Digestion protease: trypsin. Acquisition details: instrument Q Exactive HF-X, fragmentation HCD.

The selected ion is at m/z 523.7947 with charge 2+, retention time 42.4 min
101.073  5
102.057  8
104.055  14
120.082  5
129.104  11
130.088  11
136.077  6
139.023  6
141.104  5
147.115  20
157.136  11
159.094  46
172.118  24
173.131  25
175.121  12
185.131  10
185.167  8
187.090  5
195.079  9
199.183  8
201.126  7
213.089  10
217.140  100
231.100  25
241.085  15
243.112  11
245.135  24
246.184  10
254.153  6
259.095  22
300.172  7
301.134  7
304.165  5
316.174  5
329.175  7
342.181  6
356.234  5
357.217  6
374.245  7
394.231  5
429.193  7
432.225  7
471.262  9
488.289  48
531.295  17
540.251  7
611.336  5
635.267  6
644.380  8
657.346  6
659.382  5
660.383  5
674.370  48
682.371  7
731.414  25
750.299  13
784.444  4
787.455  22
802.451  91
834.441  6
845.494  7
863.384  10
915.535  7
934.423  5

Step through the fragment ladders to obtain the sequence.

The precursor appears at m/z 523.7947 with charge 2+; its neutral mass is 1045.575 Da.

Stepping through the y ions from the C-terminus, beginning from water plus a proton (19.018):
y1 175.121: +156.103 = R
y2 304.165: +129.044 = E
y3 432.225: +128.060 = Q
y4 531.295: +99.070 = V
y5 644.380: +113.085 = L/I
y6 731.414: +87.034 = S
y7 802.451: +71.037 = A
y8 915.535: +113.084 = L/I
Last y -> MH+ (whole peptide): 131.05 = M

The b series is read from the N-terminus and starts from a proton (1.007):
b2 245.135: +244.128 = maybe F + P, or L/I + M; order not shown
b3 316.174: +71.039 = A

Matched to MIASLVQER, 1045.559 Da calc. Note that the steps do not separate L from I.

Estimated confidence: firm, 99%
Peak labels: imm(Q) (101.073), imm(E) (102.057), imm(M) (104.055), y1+ (175.121), a2+ (217.140), b2+ (245.135), y2+ (304.165), b3+ (316.174), y3+ (432.225), y4+ (531.295), y5+ (644.380), y6+ (731.414), y7-H2O+ (784.444), y7+ (802.451), y8+ (915.535)
Probable co-eluting peptide: EELWNQVK/2 at m/z 523.28, with y1+ (147.115), y2+ (246.184), b2+ (259.095), y3+ (374.245), y4+ (488.289), y5+ (674.370), y6+ (787.455)